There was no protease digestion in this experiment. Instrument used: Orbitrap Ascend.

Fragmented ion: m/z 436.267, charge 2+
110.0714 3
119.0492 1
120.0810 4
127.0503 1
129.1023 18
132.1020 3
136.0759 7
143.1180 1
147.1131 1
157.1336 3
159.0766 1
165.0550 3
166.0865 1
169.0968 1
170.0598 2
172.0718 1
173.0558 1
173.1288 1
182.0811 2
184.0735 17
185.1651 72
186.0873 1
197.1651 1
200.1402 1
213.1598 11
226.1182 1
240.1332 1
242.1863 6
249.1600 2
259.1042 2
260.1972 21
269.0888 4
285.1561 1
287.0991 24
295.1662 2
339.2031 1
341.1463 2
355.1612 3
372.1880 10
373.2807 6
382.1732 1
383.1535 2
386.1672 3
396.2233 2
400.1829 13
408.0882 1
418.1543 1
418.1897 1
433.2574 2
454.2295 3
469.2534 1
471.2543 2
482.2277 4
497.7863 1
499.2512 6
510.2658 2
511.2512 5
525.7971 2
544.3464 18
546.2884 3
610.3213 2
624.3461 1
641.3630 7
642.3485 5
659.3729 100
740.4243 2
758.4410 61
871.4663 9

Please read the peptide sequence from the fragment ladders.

The neutral mass of the precursor (m/z 436.267, 2+) is 870.519 Da.

Stepping through the y ions from the C-terminus, beginning from water plus a proton (19.018):
y1 132.1020: +113.0842 = L/I
y2 260.1972: +128.0952 = K
y3 373.2807: +113.0835 = L/I
y5 544.3464: +171.0657 = a mass that would fit G + N
y6 659.3729: +115.0265 = D
y7 758.4410: +99.0681 = V
From the final y ion to the full peptide (MH+): 113.09 = L/I

b series (read from the N-terminus; start 1.007, a proton):
b2 213.1598: +212.1525 = a mass that would fit L/I + V
b 499.2512: +286.0914 = residues left unassigned
b 740.4243: +241.1731 = a mass that would fit K + L/I
Step from the final b ion to the whole peptide (MH+ - H2O): 113.09 = L/I

The steps fix LVD<171.0657>LKL, where a mass stands for residues that they leave open. Any L could be I.

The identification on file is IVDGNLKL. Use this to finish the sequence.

171.0657 Da is GN, whose residues add up to 171.064.
Peptide mass: 870.517 Da (calculated).

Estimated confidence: high, 99%
Fragment annotation:
* 132.10 = y1
* 260.20 = y2
* 373.28 = y3
* 544.35 = y5
* 659.37 = y6
* 758.44 = y7
* 213.16 = b2
* 499.25 = b5
* 740.42 = b7
* 242.19 = y2-H2O
* 641.36 = y6-H2O
* 642.35 = y6-NH3
* 482.23 = b5-NH3
* 185.17 = a2
* 471.25 = a5
* 172.07 = int(GN)
* 173.06 = int(DG)
* 285.16 = int(GNL)
* 287.10 = int(DGN)
* 386.17 = int(VDGN)
* 400.18 = int(DGNL)